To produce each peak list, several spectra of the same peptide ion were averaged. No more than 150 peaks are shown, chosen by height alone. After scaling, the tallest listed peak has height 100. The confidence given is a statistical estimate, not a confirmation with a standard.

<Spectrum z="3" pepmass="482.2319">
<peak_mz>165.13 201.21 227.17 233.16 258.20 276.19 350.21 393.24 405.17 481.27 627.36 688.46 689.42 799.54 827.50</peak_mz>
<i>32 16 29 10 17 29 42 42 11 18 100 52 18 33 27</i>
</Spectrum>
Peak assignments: 393.24 y3 | 627.36 y5 | 827.50 y7 | 227.17 b2 | 405.17 y7-H2O²⁺ | 233.16 y6-H2O³⁺ or y6-NH3³⁺
Candidates, best first: {"LLEDM[+15.9949]LSPHDMK": "very likely, 85%"}
Modifications: oxidation on M5
Stretches of unproven order: E3-M5, L6-S7, P8-H9, D10-K12

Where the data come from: Source species: Zea mays. The data were collected using HCD fragmentation. The fragment scans are low resolution (about ±0.5 m/z).